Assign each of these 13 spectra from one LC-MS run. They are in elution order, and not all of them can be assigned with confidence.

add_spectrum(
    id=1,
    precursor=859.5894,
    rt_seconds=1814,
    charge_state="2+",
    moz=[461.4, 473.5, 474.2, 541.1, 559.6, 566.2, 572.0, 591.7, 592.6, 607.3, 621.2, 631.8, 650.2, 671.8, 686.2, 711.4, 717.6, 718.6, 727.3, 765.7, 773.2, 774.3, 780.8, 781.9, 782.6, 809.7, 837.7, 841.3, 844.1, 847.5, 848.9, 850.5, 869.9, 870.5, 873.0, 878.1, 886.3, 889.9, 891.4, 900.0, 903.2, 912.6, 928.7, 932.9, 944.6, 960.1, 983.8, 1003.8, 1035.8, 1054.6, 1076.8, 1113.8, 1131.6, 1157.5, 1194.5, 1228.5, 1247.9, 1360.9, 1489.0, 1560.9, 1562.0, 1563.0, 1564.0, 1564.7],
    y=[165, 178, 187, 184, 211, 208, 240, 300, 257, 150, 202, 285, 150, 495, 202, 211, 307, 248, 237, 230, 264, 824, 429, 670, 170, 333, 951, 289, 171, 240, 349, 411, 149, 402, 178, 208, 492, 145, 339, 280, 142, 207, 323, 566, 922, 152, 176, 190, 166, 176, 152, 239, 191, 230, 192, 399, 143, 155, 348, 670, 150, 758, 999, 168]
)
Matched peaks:
y5: 774.3
y6 +K[+229.1629]: 1131.6
b2 +[+229.1629]-K[+229.1629]K[+229.1629]: 944.6
b4²⁺ +PT: 572.0
y6-H2O: 1113.8
a1: 559.6
parent-H2O²⁺: 850.5
What it could be: {"[+229.1629]-K[+229.1629]K[+229.1629]PTVTK[+229.1629]": 0.90}
Molecular formula: C68[13C]16H148N14[15N]4O18; Cleavages seen: 3 of 6; Source protein: Translocating chain-associated membrane protein 1 (TRAM1, Q15629); Taxon: Homo sapiens; Order not shown by the fragments: P3-T4, V5-K7

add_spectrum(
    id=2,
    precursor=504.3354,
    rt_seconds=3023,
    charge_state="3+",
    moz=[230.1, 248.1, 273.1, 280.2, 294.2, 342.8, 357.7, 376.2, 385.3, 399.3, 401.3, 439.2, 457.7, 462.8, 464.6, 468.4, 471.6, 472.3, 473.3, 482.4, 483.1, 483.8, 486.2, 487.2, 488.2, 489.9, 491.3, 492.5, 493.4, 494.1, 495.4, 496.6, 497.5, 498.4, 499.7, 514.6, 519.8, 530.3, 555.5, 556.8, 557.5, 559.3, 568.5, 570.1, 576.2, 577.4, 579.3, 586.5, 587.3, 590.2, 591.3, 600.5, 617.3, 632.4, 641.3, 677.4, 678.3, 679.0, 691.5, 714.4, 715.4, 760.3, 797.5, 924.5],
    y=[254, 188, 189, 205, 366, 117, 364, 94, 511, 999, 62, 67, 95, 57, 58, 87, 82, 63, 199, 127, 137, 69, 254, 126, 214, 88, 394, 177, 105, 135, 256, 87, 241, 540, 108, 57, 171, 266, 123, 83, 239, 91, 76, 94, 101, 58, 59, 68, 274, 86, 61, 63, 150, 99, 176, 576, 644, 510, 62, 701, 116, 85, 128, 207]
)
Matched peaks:
y1 +K[+229.1629]: 376.2
y2 +P: 473.3
y3 +G: 530.3
y4 +S: 617.3
y5 +P: 714.4
y5²⁺: 357.7
y7 +PL: 924.5
y7²⁺: 462.8
b1 +[+229.1629]-K[+229.1629]: 587.3
b1²⁺: 294.2
b2²⁺ +P: 342.8
b3 +L: 797.5
b3²⁺: 399.3
b5²⁺ +PS: 491.3
b6²⁺ +G: 519.8
b7²⁺ +P: 568.5
b5-H2O²⁺: 482.4
b7-H2O²⁺ or a1: 559.3
parent-H2O³⁺: 498.4
y5+i: 715.4
What it could be: {"[+229.1629]-K[+229.1629]PLPSGPK[+229.1629]": 0.99}
Molecular formula: C62[13C]12H126N13[15N]3O16; Cleavages seen: 7 of 7; Source protein: TBC domain-containing protein kinase-like protein (TBCK, Q8TEA7); Taxon: Homo sapiens; Order not shown by the fragments: none

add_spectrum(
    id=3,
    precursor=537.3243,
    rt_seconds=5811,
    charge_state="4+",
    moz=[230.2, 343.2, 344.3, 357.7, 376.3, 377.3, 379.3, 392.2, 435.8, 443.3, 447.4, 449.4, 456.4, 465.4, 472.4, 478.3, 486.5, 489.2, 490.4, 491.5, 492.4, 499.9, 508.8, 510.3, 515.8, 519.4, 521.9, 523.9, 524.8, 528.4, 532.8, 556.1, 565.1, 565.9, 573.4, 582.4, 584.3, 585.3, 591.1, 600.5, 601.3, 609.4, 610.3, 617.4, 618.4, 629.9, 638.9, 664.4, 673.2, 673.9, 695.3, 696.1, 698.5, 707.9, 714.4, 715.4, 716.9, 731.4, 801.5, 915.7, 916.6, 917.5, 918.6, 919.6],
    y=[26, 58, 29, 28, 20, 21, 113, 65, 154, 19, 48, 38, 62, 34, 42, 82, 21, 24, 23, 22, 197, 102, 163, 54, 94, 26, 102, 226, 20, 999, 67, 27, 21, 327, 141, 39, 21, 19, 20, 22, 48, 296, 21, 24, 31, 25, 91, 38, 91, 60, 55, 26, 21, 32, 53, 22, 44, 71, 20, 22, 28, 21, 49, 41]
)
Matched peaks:
y1 +K[+229.1629]: 376.3
y3 +PQ: 601.3
y4²⁺ +R: 379.3
y5²⁺ +I: 435.8
y6²⁺ +I: 492.4
y7²⁺ +F: 565.9
y8²⁺ +S: 609.4
y9²⁺ +Q: 673.2
y10²⁺ +S: 716.9
y10³⁺: 478.3
b1 +[+229.1629]-L: 343.2
b5: 714.4
b6 +S: 801.5
b8²⁺ +QS: 508.8
b10²⁺ +FI: 638.9
b8-H2O²⁺: 499.9
b9-H2O²⁺: 573.4
a3: 528.4
b5+i: 715.4
What it could be: {"[+229.1629]-LVNGTSQSFIIRPQK[+229.1629]": 0.99}
Molecular formula: C91[13C]8H166N24[15N]2O26; Cleavages seen: 10 of 14; Source protein: Focal adhesion kinase 1 (PTK2, Q05397); Taxon: Homo sapiens; Order not shown by the fragments: V2-T5, P13-Q14

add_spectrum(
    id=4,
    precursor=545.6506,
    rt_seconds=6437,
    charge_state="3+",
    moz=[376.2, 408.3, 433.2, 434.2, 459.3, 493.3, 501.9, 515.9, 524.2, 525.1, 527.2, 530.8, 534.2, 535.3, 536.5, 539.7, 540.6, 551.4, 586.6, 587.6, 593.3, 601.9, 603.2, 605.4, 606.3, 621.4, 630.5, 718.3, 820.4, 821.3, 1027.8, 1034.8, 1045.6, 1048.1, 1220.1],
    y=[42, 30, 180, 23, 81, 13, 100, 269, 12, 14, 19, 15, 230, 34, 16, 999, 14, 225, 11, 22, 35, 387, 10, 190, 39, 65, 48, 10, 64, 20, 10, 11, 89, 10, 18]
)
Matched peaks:
y1 +K[+229.1629]: 376.2
y2 +G: 433.2
y3 +T: 534.2
y6²⁺ +PIA: 408.3
b5: 820.4
b6²⁺ +P: 459.3
b8²⁺ +IA: 551.4
b9²⁺ +T: 601.9
b10²⁺ +G: 630.5
b10-H2O²⁺: 621.4
b7²⁺ or y8²⁺: 515.9
y4 or b3: 605.4
parent-H2O³⁺: 539.7
y2+i: 434.2
y3+i: 535.3
b5+i: 821.3
What it could be: {"[+229.1629]-MIMTNPIATGK[+229.1629]": 0.99}
Molecular formula: C66[13C]8H129N15[15N]2O19S2; Cleavages seen: 5 of 10; Source protein: LIM and cysteine-rich domains protein 1 (LMCD1, Q9NZU5); Taxon: Homo sapiens; Order not shown by the fragments: M1-N5, I7-A8

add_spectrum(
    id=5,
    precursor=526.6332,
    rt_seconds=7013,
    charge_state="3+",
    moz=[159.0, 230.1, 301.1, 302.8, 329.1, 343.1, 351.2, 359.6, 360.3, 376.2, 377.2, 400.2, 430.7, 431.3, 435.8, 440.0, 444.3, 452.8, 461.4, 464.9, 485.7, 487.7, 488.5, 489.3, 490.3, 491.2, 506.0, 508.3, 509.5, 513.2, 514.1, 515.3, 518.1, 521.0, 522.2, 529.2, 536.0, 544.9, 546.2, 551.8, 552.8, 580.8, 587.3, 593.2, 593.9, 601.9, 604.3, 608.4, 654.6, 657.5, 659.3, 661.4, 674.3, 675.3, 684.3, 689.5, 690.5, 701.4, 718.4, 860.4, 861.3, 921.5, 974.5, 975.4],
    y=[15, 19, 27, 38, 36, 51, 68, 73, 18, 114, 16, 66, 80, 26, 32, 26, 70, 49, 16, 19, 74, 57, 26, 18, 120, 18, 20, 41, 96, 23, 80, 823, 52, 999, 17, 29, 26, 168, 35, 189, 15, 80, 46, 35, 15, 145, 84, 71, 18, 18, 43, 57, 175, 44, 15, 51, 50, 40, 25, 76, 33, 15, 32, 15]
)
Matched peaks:
y1 +K[+229.1629]: 376.2
y2 +N: 490.3
y3 +N: 604.3
y4 +N: 718.4
y4²⁺: 359.6
y5²⁺ +W: 452.8
b4: 674.3
b5 +W: 860.4
b5²⁺: 430.7
b6 +N: 974.5
b6²⁺: 487.7
b7²⁺ +N: 544.9
b8²⁺ +N: 601.9
y3-NH3: 587.3
y4-NH3: 701.4
parent-H2O³⁺: 521.0
W immonium: 159.0
y1+i: 377.2
y2+i: 491.2
b4+i: 675.3
b5+i: 861.3
b6+i: 975.4
What it could be: {"[+229.1629]-LPSFWNNNK[+229.1629]": 0.99}
Molecular formula: C68[13C]8H114N16[15N]2O18; Cleavages seen: 5 of 8; Source protein: Carboxypeptidase M (CPM, P14384); Taxon: Homo sapiens; Order not shown by the fragments: L1-F4

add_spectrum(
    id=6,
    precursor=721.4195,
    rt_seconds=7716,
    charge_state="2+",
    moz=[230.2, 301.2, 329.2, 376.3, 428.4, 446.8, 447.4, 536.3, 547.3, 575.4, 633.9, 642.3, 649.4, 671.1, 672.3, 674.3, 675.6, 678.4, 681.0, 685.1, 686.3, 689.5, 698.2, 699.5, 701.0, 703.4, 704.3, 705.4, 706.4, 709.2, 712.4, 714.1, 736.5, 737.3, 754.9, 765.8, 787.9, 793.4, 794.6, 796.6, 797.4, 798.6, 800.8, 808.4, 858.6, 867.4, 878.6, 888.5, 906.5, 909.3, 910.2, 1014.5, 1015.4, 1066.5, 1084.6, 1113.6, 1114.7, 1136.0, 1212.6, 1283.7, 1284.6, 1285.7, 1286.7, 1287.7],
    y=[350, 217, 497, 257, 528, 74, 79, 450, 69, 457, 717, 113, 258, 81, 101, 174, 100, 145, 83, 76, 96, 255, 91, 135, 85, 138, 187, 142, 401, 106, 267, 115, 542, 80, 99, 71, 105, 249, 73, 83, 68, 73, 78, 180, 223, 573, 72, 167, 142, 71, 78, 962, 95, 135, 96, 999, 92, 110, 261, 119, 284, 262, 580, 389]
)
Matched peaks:
y1 +K[+229.1629]: 376.3
y2 +C[+57.0215]: 536.3
y3 +L: 649.4
y4 +S: 736.5
y5 +M: 867.4
y6 +F: 1014.5
y7 +V: 1113.6
b1 +[+229.1629]-V: 329.2
b2 +V: 428.4
b3 +F: 575.4
b4 +M: 706.4
b5 +S: 793.4
b6 +L: 906.5
b7 +C[+57.0215]: 1066.5
b6-H2O: 888.5
a1: 301.2
a3: 547.3
a4: 678.4
a6: 878.6
parent-H2O²⁺: 712.4
y4+i: 737.3
b5+i: 794.6
y6+i: 1015.4
y7+i: 1114.7
What it could be: {"[+229.1629]-VVFMSLC[+57.0215]K[+229.1629]": 0.99}
Molecular formula: C60[13C]8H114N12[15N]2O15S2; Cleavages seen: 7 of 7; Source protein: MAM domain-containing protein 2 (MAMDC2, Q7Z304); Taxon: Homo sapiens; Order not shown by the fragments: none

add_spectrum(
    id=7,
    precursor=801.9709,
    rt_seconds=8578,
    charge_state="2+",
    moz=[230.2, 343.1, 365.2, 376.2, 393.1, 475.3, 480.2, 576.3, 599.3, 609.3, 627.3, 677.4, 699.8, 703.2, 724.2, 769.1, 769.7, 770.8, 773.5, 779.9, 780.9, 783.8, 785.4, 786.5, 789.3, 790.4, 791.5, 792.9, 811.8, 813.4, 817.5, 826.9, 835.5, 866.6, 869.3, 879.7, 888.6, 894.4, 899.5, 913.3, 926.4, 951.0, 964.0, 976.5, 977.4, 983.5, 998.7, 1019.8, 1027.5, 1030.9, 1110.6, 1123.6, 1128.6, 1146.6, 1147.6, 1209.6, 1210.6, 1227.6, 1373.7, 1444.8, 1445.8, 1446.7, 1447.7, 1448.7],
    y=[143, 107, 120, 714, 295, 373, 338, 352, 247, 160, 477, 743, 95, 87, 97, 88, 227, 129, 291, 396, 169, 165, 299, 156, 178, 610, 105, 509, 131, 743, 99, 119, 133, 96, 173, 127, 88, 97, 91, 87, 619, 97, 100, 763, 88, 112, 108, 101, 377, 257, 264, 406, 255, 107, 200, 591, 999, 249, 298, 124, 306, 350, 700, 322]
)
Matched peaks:
y1 +K[+229.1629]: 376.2
y2 +V: 475.3
y3 +T: 576.3
y4 +T: 677.4
y5 +L: 790.4
y6 +W: 976.5
y7 +F: 1123.6
y8 +S: 1210.6
b1 +[+229.1629]-Y: 393.1
b2 +S: 480.2
b3 +F: 627.3
b4 +W: 813.4
b5 +L: 926.4
b6 +T: 1027.5
b7 +T: 1128.6
b8 +V: 1227.6
y5-NH3: 773.5
b3-H2O: 609.3
b7-H2O: 1110.6
b8-H2O: 1209.6
a1: 365.2
a3: 599.3
parent-H2O²⁺: 792.9
y5+i: 791.5
y6+i: 977.4
What it could be: {"[+229.1629]-YSFWLTTVK[+229.1629]": 0.99}
Molecular formula: C73[13C]8H121N13[15N]2O18; Cleavages seen: 8 of 8; Source protein: Collagen alpha-4(IV) chain (COL4A4, P53420); Taxon: Homo sapiens; Order not shown by the fragments: none

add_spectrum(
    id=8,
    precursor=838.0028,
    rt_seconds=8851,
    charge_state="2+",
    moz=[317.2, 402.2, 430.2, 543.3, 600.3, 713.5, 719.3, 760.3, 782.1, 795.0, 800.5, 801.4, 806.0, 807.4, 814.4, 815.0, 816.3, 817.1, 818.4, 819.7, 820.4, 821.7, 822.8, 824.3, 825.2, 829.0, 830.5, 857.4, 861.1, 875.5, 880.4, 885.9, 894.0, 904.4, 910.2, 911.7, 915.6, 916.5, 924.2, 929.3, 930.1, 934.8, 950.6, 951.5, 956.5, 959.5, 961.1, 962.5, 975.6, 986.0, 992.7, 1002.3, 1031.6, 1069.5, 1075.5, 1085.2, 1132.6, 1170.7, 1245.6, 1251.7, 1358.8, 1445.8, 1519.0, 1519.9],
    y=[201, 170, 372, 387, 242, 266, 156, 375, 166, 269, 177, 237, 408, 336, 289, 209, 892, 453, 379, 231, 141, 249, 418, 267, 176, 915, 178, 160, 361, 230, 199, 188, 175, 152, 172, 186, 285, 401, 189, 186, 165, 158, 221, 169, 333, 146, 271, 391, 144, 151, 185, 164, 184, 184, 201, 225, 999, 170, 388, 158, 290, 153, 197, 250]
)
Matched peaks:
y7: 719.3
y8 +V: 818.4
y9 +G: 875.5
y10 +S: 962.5
y11 +L: 1075.5
y12 +G: 1132.6
y13 +I: 1245.6
y14 +L: 1358.8
b1 +[+229.1629]-S: 317.2
b2 +L: 430.2
b3 +I: 543.3
b4 +G: 600.3
b5 +L: 713.5
b6 +S: 800.5
b8 +GV: 956.5
b9 +L: 1069.5
b10 +T: 1170.7
y8-NH3: 801.4
b11-H2O: 1251.7
a2: 402.2
b7 or y9-H2O: 857.4
parent-H2O²⁺: 829.0
What it could be: {"[+229.1629]-SLIGLSGVLTVGSSR": 0.99}
Molecular formula: C70[13C]4H132N19[15N]O23; Cleavages seen: 10 of 14; Source protein: Stabilin-1 (STAB1, Q9NY15); Taxon: Homo sapiens; Order not shown by the fragments: V11-R15

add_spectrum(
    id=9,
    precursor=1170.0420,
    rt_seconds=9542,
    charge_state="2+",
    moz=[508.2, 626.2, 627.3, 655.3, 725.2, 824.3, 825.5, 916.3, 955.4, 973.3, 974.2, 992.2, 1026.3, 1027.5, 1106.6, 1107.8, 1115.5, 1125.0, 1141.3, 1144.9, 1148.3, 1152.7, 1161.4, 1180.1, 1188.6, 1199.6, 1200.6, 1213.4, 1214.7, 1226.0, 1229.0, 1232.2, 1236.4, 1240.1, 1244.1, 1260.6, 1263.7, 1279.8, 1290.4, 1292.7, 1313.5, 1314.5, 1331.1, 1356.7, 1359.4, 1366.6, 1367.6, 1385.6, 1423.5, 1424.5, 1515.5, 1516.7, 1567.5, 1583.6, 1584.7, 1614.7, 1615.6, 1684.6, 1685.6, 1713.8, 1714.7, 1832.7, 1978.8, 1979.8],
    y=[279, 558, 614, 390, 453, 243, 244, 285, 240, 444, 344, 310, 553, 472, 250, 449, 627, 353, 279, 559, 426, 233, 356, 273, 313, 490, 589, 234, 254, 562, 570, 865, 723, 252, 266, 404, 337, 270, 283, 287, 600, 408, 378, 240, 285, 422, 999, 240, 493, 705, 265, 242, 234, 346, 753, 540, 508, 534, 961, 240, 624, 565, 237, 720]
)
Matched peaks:
y5: 626.2
y6 +V: 725.2
y7 +V: 824.3
y9 +AM: 1026.3
y12 +PNE: 1366.6
y13 +G: 1423.5
y14 +C[+57.0215]: 1583.6
y15 +T: 1684.6
y17 +FF: 1978.8
b2 +[+229.1629]-MF: 508.2
b3 +F: 655.3
b6 +TC[+57.0215]G: 973.3
b9 +PNE: 1313.5
b11 +AM: 1515.5
b12 +V: 1614.7
b13 +V: 1713.8
a3: 627.3
b5 or y16²⁺: 916.3
y8 or b6-H2O: 955.4
b6+i: 974.2
b9+i: 1314.5
b11+i: 1516.7
b12+i: 1615.6
What it could be: {"[+229.1629]-MFFTC[+57.0215]GPNEAMVVSGFC[+57.0215]R": 0.99}
Molecular formula: C99[13C]4H156N25[15N]O28S4; Cleavages seen: 10 of 17; Source protein: Flotillin-1 (FLOT1, O75955); Taxon: Homo sapiens; Order not shown by the fragments: P7-E9, A10-M11, S14-R18

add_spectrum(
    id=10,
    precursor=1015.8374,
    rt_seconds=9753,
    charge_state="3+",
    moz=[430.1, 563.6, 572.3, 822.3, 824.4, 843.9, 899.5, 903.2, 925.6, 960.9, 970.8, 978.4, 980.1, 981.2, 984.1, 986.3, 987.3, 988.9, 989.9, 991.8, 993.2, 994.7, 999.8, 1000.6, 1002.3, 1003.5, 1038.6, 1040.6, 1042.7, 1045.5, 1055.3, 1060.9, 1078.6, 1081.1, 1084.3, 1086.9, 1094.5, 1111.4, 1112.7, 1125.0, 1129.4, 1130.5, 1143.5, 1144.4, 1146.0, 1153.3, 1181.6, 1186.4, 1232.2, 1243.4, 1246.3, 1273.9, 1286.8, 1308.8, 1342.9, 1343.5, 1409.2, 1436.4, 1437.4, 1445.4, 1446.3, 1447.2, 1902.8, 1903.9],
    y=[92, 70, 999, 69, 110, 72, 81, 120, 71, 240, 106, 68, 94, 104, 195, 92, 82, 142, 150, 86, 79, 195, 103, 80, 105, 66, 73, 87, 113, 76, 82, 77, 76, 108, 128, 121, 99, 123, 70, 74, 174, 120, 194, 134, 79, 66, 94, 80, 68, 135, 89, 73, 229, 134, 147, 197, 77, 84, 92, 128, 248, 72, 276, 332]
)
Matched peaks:
y4: 430.1
y11: 1143.5
y11²⁺: 572.3
y19²⁺: 1002.3
y20²⁺ +Y: 1084.3
y21²⁺ +G: 1112.7
y22²⁺ +F: 1186.4
y24²⁺ +GG: 1243.4
y25²⁺ +S: 1286.8
y26²⁺ +L: 1343.5
b6: 822.3
b9 +GYS: 1129.4
b14²⁺: 843.9
b16 +TD: 1902.8
b23²⁺: 1308.8
b26²⁺ +PAS: 1436.4
y8-NH3: 824.4
b9-H2O: 1111.4
b9+i: 1130.5
y11+i: 1144.4
b16+i: 1903.9
What it could be: {"[+229.1629]-MLSGGFGYSPFLSITDGNMPGTRPASR": 0.90}
Molecular formula: C131[13C]4H210N35[15N]O40S2; Cleavages seen: 12 of 26; Source protein: Myeloid leukemia factor 2 (MLF2, Q15773); Taxon: Homo sapiens; Order not shown by the fragments: P10-I14, T15-D16, G17-R23, P24-S26

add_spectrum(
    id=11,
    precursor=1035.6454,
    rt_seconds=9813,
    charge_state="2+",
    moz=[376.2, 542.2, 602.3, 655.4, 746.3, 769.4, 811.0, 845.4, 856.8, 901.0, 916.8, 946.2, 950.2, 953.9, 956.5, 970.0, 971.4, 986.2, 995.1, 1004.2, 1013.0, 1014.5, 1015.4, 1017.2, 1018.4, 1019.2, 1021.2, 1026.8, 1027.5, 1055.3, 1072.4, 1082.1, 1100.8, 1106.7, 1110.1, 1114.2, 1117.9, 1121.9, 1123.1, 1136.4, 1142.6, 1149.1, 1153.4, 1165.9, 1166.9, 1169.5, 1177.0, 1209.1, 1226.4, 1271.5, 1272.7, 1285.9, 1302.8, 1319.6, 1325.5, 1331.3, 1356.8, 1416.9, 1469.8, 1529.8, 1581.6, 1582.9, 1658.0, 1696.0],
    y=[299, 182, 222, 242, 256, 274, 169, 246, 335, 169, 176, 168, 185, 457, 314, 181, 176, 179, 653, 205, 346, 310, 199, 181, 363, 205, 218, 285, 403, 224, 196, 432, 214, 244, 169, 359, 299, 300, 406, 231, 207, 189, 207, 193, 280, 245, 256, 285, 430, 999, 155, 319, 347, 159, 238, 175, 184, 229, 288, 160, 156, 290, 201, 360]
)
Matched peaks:
y1 +K[+229.1629]: 376.2
y3 +LL: 602.3
y8: 1100.8
b3 +[+229.1629]-AIQ: 542.2
b4 +L: 655.4
b5 +N: 769.4
parent-H2O²⁺: 1026.8
parent-NH3²⁺: 1027.5
What it could be: {"[+229.1629]-AIQLNSNSVQALLLK[+229.1629]": 0.55}

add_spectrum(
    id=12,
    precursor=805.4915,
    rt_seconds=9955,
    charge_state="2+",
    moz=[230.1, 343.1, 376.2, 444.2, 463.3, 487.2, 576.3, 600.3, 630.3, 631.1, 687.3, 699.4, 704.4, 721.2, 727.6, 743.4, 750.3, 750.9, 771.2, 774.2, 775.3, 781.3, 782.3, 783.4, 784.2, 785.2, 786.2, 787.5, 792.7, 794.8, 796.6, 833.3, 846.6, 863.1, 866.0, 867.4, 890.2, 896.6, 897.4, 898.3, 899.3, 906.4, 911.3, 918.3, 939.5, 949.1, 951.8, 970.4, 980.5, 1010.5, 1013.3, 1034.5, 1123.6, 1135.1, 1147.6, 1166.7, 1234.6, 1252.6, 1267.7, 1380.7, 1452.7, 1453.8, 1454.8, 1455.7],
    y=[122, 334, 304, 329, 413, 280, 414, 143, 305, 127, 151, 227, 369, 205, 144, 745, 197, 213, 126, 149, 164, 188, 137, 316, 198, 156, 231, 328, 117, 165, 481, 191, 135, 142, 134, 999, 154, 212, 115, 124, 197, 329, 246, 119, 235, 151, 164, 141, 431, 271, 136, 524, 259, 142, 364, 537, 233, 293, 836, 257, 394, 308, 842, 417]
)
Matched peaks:
y1 +K[+229.1629]: 376.2
y2 +S: 463.3
y3 +L: 576.3
y4 +Q: 704.4
y5 +Y: 867.4
y6 +L: 980.5
y7 +W: 1166.7
y8 +T: 1267.7
b1 +[+229.1629]-L: 343.1
b2 +T: 444.2
b3 +W: 630.3
b4 +L: 743.4
b5 +Y: 906.4
b6 +Q: 1034.5
b7 +L: 1147.6
b8 +S: 1234.6
parent-H2O²⁺: 796.6
b3+i: 631.1
What it could be: {"[+229.1629]-LTWLYQLSK[+229.1629]": 0.99}
Molecular formula: C72[13C]8H126N14[15N]2O18; Cleavages seen: 8 of 8; Source protein: Cullin-1 (CUL1, Q13616); Taxon: Homo sapiens; Order not shown by the fragments: none

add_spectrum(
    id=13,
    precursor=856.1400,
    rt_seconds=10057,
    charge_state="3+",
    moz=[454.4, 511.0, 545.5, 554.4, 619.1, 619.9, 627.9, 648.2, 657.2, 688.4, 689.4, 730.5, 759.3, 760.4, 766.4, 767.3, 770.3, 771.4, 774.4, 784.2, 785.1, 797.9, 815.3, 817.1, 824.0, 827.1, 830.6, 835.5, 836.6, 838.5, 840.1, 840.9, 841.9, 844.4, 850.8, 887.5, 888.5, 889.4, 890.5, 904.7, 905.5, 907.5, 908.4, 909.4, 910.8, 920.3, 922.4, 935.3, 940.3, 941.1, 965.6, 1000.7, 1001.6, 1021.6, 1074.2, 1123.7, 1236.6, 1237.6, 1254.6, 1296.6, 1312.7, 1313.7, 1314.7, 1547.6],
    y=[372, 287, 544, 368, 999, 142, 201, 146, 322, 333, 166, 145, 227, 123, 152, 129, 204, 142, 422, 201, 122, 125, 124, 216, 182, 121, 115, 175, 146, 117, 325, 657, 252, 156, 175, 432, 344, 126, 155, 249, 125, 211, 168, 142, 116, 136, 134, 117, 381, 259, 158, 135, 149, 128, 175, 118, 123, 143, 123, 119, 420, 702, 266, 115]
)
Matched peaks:
y6: 688.4
y7 +A: 759.3
y8 +Q: 887.5
y9 +I: 1000.7
y12 +PTN: 1312.7
y12²⁺: 657.2
y13²⁺ +F: 730.5
y14²⁺ +S: 774.4
y15²⁺ +L: 830.6
b4: 770.3
b5 +H: 907.5
b5²⁺: 454.4
b6²⁺ +L: 511.0
b7²⁺ +S: 554.4
b8 +F: 1254.6
b8²⁺: 627.9
b12²⁺: 840.9
b13²⁺ +Q: 904.7
b14²⁺ +A: 940.3
b8-H2O: 1236.6
y6+i: 689.4
y7+i: 760.4
What it could be: {"[+229.1629]-ITYYHLSFPTNIQAPAVVFR": 0.90}
Molecular formula: C120[13C]4H185N28[15N]O30; Cleavages seen: 9 of 19; Source protein: Isoform C of Fibulin-1 (FBLN1, P23142-4); Taxon: Homo sapiens; Order not shown by the fragments: I1-Y4, P9-N11, P15-R20

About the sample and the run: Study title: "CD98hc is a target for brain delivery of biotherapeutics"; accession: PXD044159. The sample under study is from Homo sapiens. Enzyme used for proteolysis: trypsin. Data were collected with CID fragmentation on Orbitrap Fusion. Low-resolution MS/MS; allow 0.5 m/z on fragment masses.